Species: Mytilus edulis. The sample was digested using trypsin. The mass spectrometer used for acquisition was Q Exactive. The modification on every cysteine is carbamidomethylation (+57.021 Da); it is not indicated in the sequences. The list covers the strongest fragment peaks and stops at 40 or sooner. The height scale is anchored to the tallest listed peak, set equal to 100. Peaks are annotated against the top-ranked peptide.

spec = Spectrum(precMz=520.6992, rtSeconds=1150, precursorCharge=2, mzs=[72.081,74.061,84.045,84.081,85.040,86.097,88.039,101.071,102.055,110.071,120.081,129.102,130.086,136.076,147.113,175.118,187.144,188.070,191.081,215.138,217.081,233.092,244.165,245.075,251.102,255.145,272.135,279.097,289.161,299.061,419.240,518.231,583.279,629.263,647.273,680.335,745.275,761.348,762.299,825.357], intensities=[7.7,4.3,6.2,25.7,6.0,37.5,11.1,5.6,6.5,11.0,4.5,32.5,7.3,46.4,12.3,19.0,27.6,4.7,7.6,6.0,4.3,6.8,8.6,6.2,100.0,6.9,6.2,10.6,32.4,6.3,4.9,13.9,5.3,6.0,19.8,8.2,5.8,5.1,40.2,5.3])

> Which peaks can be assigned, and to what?
84.045: immonium E-H2O, 88.039: a1, 102.055: immonium E, 136.076: immonium Y, 175.118: y1, 217.081: internal DE-CO, 245.075: internal DE, 251.102: a2, 272.135: y2-NH3, 279.097: b2, 289.161: y2, 518.231: y4, 629.263: y5-H2O, 647.273: y5, 745.275: y6-NH3, 762.299: y6

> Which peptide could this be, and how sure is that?
* DYDENDNR (0.99)

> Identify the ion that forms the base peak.
The peak at m/z 251.102 belongs to a2, i.e. the first 2 residues (DY), charge 1+, minus CO.

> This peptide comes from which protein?
PDPR (MEDL_41293, A0A8S3T426), residues 488 to 495.